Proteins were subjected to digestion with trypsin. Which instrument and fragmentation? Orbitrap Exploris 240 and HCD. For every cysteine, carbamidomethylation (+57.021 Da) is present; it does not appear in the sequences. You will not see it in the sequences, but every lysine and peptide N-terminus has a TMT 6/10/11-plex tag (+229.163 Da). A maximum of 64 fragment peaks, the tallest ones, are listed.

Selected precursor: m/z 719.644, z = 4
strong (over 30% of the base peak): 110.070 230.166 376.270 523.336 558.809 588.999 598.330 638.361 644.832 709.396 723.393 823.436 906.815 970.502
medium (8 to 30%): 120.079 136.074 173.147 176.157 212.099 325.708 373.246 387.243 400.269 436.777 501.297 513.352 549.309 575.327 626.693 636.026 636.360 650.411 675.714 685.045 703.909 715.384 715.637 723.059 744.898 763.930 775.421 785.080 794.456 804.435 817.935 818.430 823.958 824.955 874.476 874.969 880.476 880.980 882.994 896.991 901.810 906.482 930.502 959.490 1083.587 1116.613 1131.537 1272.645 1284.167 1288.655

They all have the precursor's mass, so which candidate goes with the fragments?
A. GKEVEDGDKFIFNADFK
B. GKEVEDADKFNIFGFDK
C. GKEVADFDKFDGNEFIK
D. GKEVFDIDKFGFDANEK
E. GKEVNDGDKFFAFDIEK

A, i.e. GKEVEDGDKFIFNADFK.

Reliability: 0.99
Labelled peaks: y1 = 376.270; y2 = 523.336; y3 = 638.361; y4 = 709.396; y5 = 823.436; y6 = 970.502; y7 = 1083.587; y9^2 = 794.456; y11^2 = 880.476; b3^2 = 387.243; b4^2 = 436.777; b5^2 = 501.297; b6 = 1116.613; b6^2 = 558.809; b8 = 1288.655; b8^2 = 644.832; b9^3 = 549.309; b10^2 = 896.991; b10^3 = 598.330; b11^3 = 636.026; b12^3 = 685.045; b13^3 = 723.059; b15^3 = 785.080; parent-NH3^4 = 715.384; imm F = 120.079; cleaved tag = 230.166; b11^3 M+1 = 636.360; parent-NH3^4 M+1 = 715.637; b13^3 M+1 = 723.393; y11^2 M+1 = 880.980